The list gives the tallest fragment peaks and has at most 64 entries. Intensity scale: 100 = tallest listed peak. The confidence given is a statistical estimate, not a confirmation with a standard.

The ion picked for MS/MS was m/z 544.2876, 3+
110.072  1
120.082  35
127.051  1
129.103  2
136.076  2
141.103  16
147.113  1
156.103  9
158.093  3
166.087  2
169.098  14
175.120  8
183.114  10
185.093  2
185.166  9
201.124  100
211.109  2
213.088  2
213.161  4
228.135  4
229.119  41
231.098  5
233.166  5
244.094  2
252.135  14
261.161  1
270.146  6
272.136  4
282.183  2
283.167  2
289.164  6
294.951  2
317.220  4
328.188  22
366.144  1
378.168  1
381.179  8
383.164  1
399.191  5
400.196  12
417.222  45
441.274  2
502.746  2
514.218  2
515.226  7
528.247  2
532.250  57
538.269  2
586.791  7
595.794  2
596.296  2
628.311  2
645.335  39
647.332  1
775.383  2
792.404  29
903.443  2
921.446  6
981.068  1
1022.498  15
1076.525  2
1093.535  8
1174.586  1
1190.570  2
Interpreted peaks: 120.082 imm. F, 141.103 internal-PA-CO, 158.093 y1-NH3, 169.098 internal-PA, 175.120 y1, 185.166 internal-IV-CO, 201.124 a2, 211.109 b2-H2O, 213.088 internal-TE-H2O, 213.161 internal-IV, 229.119 b2, 231.098 internal-TE, 233.166 internal-FL-CO, 244.094 internal-DQ, 252.135 internal-PAT-H2O, 261.161 internal-FL, 270.146 internal-PAT, 272.136 y2-NH3, 282.183 internal-LPA, 289.164 y2, 328.188 b3, 378.168 internal-TEF, 399.191 internal-PATE, 400.196 y3-NH3, 417.222 y3, 441.274 b4, 502.746 y8-H2O²⁺, 515.226 y4-NH3, 532.250 y4, 538.269 y9-H2O²⁺, 586.791 y10-H2O²⁺, 595.794 y10²⁺, 596.296 y10²⁺+i, 628.311 y5-NH3, 645.335 y5, 775.383 y6-NH3, 792.404 y6, 903.443 y7-H2O, 921.446 y7, 1022.498 y8, 1093.535 y9
Best candidate: DIVLPATEFLDQNR [99%]
Modifications: none | Chemical formula: C72H115N19O24 | Explained intensity: 89% | Backbone bonds with an ion: 12 of 13 | Source protein: DCC-interacting protein 13-beta (APPL2, Q8NEU8) | Location: 453-466 | Species: Homo sapiens | Residues the ladder does not order: D1-I2

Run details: The sample material stems from Homo sapiens. Spectra were acquired by HCD fragmentation.